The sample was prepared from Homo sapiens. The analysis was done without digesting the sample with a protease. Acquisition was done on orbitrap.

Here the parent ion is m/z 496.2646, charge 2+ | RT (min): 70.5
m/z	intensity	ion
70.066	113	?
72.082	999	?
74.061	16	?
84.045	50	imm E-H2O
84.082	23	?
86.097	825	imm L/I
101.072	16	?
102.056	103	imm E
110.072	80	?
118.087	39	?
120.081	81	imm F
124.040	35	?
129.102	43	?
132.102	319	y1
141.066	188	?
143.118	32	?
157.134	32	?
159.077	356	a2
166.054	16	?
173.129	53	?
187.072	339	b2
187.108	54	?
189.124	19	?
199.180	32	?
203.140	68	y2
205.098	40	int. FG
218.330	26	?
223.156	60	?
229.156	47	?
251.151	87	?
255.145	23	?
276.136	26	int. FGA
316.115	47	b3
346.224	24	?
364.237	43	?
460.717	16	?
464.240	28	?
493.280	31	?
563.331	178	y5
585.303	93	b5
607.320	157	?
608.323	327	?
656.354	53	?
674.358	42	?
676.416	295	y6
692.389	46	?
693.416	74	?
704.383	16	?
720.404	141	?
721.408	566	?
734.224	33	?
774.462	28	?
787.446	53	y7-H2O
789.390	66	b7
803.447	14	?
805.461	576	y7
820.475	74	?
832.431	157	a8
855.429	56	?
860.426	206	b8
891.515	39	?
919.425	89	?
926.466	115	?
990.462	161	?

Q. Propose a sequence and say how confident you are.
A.
1) GEELRFGAI | confident, 99%

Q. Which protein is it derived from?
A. Hydroxyacylglutathione hydrolase-like protein (HAGHL, Q6PII5), residues 92 to 100.